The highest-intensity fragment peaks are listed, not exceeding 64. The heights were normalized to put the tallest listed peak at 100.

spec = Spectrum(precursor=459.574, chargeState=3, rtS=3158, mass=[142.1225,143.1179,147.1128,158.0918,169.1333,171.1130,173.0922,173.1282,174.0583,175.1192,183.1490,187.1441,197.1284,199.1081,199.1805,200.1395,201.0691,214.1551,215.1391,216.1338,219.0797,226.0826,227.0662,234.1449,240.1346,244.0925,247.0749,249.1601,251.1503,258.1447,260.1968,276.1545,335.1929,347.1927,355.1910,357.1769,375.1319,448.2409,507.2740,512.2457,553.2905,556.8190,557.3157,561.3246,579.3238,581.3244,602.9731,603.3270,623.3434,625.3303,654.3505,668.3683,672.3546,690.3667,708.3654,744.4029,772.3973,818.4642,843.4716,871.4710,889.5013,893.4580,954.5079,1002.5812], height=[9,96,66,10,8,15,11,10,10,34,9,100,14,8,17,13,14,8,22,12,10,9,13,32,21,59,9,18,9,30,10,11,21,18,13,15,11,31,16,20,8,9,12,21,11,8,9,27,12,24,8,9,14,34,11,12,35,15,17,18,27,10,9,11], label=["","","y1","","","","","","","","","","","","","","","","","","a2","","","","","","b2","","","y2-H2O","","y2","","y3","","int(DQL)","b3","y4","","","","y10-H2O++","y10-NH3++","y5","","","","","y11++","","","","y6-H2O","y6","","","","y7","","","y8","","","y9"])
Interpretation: MDQLAKELTAEK
Conf.: confident, 99%
Explained intensity: 29%
Cleavages seen: 11 of 11
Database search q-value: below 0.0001
Species: Equus caballus
Precursor neutral mass: 1375.700 Da
Order not fixed by the main ion series: none

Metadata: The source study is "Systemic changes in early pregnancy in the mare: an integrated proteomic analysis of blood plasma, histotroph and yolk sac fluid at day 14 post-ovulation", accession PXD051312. Organism(s): Equus caballus. The study examines systemic proteome changes in early equine pregnancy by comparing blood plasma from pregnant and non-pregnant Thoroughbred mares at day 14 after ovulation. Plasma results were aligned with proteomes of uterine fluid (histotroph) and conceptus yolk sac fluid from 14-day pregnant mares. Peptides were produced with trypsin as the protease. Fragmentation method: HCD.